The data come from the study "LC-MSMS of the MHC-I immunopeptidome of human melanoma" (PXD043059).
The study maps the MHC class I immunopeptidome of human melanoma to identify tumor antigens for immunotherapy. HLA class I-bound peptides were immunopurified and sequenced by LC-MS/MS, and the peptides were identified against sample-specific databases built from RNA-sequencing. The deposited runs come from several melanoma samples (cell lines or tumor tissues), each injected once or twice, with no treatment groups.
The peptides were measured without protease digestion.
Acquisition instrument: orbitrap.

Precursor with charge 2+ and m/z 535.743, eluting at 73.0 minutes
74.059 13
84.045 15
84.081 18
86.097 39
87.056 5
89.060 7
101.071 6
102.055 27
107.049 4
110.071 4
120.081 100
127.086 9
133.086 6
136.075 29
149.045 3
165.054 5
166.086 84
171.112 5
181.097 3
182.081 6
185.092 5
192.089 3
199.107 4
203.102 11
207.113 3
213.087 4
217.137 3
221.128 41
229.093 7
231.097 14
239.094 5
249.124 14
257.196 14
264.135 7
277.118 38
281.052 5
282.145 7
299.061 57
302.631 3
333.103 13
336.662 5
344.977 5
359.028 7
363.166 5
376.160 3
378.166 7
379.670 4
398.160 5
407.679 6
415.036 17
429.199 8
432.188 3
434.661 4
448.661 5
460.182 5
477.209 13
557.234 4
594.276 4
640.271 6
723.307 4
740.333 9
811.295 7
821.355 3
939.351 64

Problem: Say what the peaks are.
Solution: 74.059 a1; 84.045 imm E-18; 87.056 imm N; 102.055 imm E; 120.081 imm F; 166.086 y1; 221.128 a2; 249.124 b2; 277.118 y2-18; 363.166 b3; 376.160 int(FNN); 378.166 y3-18; 429.199 int(PTTE); 460.182 b4-17; 477.209 b4; 557.234 b5-17; 594.276 y5

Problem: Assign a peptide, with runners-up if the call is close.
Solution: {"TFNNPTTEF": "99%"}

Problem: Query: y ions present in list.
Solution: y1 and y5.

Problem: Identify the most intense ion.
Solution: That's imm F at m/z 120.081, in other words the immonium ion of phenylalanine.

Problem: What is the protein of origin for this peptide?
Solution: Protein ENL (MLLT1, Q03111), residues 123 to 131.